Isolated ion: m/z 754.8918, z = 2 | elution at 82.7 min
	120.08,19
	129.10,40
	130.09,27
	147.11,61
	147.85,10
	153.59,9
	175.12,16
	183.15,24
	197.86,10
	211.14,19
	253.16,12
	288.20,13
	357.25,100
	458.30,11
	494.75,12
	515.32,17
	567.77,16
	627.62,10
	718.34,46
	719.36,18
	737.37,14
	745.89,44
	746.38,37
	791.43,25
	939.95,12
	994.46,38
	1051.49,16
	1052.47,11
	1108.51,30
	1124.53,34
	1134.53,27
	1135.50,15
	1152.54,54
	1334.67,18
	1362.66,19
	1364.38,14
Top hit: IRDAFDFEGTPIK
Probability: 0.90
Modifications: none
Chemical formula: C69H105N17O21
Monoisotopic mass: 1507.7671 Da
Bond coverage: 5 of 12
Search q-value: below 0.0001
From protein: GTPase Der (engA, A0ABN3ZB85)
Position in protein: 417-429
Species: Bacillus atrophaeus
Fragment ions:
imm F: 120.08
y1-H2O: 129.10
y1-NH3: 130.09
y1: 147.11
internal PI-CO: 183.15
internal PI: 211.14
b2-NH3: 253.16
y3: 357.25
y4: 458.30
y5: 515.32
b10-H2O++: 567.77
b6: 718.34
prec-H2O++: 745.89
prec-NH3++: 746.38
y7: 791.43
b8: 994.46
b9: 1051.49
a10: 1124.53
b10-H2O: 1134.53
b10-NH3: 1135.50
b10: 1152.54
a12: 1334.67
b12: 1362.66

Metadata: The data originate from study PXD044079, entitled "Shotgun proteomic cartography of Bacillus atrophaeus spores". Sample from Bacillus atrophaeus ATCC 9372. Sample details: strain: ATCC 9372; material: spores; extract: SDS-PAGE single band, trypsin digest. The digestion used trypsin. What were the spectra measured on? Q Exactive HF.